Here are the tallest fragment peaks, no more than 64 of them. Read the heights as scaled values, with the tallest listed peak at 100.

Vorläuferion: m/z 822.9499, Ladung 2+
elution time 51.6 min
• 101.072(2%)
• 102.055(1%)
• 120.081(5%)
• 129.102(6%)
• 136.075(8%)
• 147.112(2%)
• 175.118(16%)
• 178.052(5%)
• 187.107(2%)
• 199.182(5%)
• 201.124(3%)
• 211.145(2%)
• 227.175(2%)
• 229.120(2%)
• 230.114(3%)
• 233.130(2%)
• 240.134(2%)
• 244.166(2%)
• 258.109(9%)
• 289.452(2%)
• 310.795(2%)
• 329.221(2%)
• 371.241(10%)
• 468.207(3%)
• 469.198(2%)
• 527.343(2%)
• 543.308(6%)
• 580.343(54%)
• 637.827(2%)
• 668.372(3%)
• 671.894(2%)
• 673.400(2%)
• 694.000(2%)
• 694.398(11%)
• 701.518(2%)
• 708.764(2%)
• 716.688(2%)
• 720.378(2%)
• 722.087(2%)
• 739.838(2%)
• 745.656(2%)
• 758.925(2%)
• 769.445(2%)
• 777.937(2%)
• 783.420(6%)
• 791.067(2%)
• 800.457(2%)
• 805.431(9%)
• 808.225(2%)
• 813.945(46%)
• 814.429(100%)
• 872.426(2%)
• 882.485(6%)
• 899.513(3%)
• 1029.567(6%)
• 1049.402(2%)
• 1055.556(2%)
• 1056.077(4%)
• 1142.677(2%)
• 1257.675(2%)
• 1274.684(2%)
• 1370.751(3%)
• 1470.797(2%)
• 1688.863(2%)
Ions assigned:
mz,ion
175.118,y1 +R
371.241,y3 +PV
527.343,y4 +R
800.457,y6 +C[+57.0215]L
899.513,y7 +V
580.343,y9^2 +LF
1274.684,y10 +D
694.398,y11^2 +L
758.925,y12^2 +E
258.109,b2 +QE
637.827,b10^2
1470.797,b12 +PV
783.420,y6-NH3
882.485,y7-NH3
1029.567,y8-NH3
1257.675,y10-NH3
1370.751,y11-NH3
468.207,b4-H2O
469.198,b4-NH3
101.072,a1
230.114,a2
813.945,precursor-H2O^2
814.429,precursor-NH3^2
201.124,int. LD-CO
229.120,int. LD
102.055,immonium E
120.081,immonium F
Peptide candidates: {"QELDLFVC[+57.0215]LRPVR": "firm"}
Error: +2.1 ppm
Cleavages seen: 9 of 12
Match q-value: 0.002
Precursor neutral mass: 1643.885 Da

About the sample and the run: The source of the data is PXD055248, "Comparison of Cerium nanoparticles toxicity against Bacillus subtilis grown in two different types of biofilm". The sample under study is from Bacillus subtilis. Experimental condition: strain: NCIB3610. enzyme=trypsin. The experiment used Q Exactive as its mass spectrometer.